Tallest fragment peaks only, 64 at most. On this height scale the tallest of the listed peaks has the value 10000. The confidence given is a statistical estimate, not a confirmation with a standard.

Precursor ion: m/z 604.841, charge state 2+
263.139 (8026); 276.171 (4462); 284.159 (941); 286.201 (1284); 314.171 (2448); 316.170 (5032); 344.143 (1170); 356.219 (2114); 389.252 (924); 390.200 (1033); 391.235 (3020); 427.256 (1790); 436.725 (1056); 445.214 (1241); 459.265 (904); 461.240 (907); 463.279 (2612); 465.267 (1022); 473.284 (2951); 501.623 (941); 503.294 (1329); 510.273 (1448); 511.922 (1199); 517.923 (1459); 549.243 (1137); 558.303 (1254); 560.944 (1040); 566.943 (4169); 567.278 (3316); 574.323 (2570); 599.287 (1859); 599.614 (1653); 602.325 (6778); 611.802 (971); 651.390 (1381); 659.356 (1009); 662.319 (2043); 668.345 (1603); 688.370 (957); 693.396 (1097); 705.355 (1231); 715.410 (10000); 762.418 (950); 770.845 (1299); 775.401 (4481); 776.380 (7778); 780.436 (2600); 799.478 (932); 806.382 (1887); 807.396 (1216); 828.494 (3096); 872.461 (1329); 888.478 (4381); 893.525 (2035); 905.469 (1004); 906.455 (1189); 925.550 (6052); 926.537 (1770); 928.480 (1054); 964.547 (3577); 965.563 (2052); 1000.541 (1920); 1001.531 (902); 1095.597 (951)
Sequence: IMALELFKPF (prob. 99%)
Modified residues: none | Formula: C60H93N11O13S | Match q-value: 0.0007 | Protein: DNA-directed RNA polymerase subunit beta' (rpoC, Q1D7U2) | Position in protein: 372-381 | Taxon: Myxococcus xanthus | Neutral mass: 1207.667 Da | Cleavage: one end was not made by the enzyme
Interpreted peaks: 263.139 -> y2 | 314.171 -> ALE internal | 316.170 -> b3 | 356.219 -> LEL internal | 391.235 -> y3 | 427.256 -> ALEL internal | 445.214 -> MALE internal | 465.267 -> b8-NH3(2+) | 558.303 -> b5 | 651.390 -> y5 | 762.418 -> y6-H2O | 780.436 -> y6 | 893.525 -> y7 | 964.547 -> y8 | 1095.597 -> y9

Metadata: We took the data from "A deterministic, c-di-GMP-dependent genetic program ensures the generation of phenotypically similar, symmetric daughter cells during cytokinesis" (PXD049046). Taxonomy: Myxococcus xanthus. The sample: material: cells; treatment: biotin 100 µM and cephalexin 35 µg/ml; time: 4 h; medium: 1% CTT liquid medium; extract: streptavidin enrichment of biotinylated proteins, on-bead tryptic digest. enzyme=trypsin. The mass spectrometer used was Orbitrap Exploris 480, with HCD as the fragmentation method.